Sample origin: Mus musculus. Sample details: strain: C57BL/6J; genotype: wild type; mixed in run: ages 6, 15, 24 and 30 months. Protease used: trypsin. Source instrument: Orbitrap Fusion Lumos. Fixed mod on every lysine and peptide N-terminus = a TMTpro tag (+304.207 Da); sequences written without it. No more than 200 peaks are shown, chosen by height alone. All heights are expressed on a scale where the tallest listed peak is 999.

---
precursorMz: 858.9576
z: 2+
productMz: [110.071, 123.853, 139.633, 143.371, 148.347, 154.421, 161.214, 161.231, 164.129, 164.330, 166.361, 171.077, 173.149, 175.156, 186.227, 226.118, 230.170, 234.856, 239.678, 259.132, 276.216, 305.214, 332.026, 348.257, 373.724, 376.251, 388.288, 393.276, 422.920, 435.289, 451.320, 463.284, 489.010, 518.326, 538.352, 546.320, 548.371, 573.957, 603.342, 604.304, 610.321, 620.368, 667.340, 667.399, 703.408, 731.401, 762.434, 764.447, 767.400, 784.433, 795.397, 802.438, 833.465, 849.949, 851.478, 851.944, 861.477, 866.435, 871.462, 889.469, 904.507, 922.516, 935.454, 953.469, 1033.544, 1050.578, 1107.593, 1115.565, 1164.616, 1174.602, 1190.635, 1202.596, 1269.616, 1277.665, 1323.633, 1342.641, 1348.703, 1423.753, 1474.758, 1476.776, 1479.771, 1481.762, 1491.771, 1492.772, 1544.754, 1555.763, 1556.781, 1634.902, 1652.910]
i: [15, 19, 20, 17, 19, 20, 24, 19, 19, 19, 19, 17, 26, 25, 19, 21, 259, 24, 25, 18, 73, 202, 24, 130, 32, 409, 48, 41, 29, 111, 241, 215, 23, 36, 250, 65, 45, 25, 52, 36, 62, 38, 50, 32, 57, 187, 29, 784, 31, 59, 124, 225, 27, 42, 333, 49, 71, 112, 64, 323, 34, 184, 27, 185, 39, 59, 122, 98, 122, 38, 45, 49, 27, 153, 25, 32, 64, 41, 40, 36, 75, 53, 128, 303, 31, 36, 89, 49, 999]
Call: ASM[Oxidation]GQASPESK
Confidence: 99%
Also possible: none close
Modified residues: oxidation on M3
Precursor mass error: -0.2 ppm
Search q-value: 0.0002
Protein: Plexin domain-containing protein 2 (Plxdc2, Q9DC11)
Position in protein: 80-90
Protein's organism: Mus musculus
Measured neutral mass: 1715.901 Da
Marked peaks:
305.214 intact tag
348.257 a1
376.251 b1
435.289 a2
451.320 y1
463.284 b2
538.352 y2
546.320 b3-CH4SO
603.342 b4-CH4SO
610.321 b3
667.340 b4
667.399 y3
731.401 b5-CH4SO
764.447 y4
767.400 a5
795.397 b5
802.438 b6-CH4SO
833.465 y5-H2O
849.949 parent-H2O 2+
851.478 y5
866.435 b6
889.469 b7-CH4SO
904.507 y6-H2O
922.516 y6
935.454 b7-H2O
953.469 b7
1033.544 y7-NH3
1050.578 y7
1107.593 y8
1115.565 b9-CH4SO
1190.635 y9-CH4SO
1202.596 b10-CH4SO
1277.665 y10-CH4SO